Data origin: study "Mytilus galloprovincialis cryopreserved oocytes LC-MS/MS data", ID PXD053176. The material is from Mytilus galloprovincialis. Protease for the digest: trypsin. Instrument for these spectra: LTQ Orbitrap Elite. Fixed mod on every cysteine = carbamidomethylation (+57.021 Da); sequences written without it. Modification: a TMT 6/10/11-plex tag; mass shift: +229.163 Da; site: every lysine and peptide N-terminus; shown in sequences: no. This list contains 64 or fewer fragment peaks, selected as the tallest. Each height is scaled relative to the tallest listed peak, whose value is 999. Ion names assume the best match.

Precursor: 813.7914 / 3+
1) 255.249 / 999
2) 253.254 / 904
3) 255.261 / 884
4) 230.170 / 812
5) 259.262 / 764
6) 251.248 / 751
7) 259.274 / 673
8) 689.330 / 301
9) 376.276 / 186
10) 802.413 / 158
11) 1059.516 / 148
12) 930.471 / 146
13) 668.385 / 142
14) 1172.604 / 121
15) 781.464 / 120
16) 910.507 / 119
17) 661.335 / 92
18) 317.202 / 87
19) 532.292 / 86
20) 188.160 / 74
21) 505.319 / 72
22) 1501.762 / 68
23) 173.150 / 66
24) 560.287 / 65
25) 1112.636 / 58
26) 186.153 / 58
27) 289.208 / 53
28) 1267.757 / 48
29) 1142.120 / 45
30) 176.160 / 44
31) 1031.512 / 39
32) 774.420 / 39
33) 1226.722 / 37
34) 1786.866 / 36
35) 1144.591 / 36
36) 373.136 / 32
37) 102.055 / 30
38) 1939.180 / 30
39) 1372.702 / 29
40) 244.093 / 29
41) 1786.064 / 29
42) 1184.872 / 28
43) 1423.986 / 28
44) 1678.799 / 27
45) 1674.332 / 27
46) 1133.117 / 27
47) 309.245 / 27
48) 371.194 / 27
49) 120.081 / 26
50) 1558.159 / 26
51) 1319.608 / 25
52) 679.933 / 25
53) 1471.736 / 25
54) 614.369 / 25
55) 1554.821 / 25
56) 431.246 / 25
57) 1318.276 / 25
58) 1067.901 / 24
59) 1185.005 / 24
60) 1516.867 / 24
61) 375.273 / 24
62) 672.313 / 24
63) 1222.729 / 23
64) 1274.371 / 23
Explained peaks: [(102.055, "immonium E"), (230.170, "intact tag"), (289.208, "a1"), (317.202, "b1"), (371.194, "int(EIQ)"), (373.136, "int(NEE)"), (376.276, "y1"), (431.246, "b2"), (505.319, "y2"), (532.292, "a3"), (560.287, "b3"), (661.335, "a4"), (668.385, "y3"), (689.330, "b4"), (774.420, "a5"), (781.464, "y4"), (802.413, "b5"), (910.507, "y5"), (930.471, "b6"), (1059.516, "b7"), (1172.604, "b8"), (1267.757, "y6")]
Candidate peptides:
- SNEEIQEIKELYEK 99%
Mods: only the fixed ones
Formula: C100[13C]12H182N21[15N]3O35
Calculated monoisotopic mass: 2438.3513 Da
Precursor mass error: +0.4 ppm
Intensity explained: 32%
Cleavages seen: 13 of 13
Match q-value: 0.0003
Precursor neutral mass: 2438.352 Da